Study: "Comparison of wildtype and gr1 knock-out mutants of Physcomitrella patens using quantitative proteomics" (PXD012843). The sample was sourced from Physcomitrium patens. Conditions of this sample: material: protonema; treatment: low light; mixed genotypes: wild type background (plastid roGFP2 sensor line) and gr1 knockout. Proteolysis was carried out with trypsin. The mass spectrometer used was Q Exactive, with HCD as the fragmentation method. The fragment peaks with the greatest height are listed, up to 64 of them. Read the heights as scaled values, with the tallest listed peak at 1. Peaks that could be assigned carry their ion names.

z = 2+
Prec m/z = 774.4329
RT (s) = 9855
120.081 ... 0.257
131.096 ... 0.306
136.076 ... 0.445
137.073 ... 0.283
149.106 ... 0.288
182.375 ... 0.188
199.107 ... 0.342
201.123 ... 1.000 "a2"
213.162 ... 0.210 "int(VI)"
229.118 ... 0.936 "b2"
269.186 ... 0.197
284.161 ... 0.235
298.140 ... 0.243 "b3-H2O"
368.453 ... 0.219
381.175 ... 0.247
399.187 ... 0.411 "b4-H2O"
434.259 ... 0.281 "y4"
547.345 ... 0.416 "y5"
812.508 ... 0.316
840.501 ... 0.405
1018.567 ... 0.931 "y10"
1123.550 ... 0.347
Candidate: DLSTIGDTVVISVTK - strong
Elemental formula: C67H118N16O25
Mass error: +3.8 ppm
Intensity explained: 52%
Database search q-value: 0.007
Order not shown by the fragments: D1-L2, S3-I5, G6-V10, S12-K15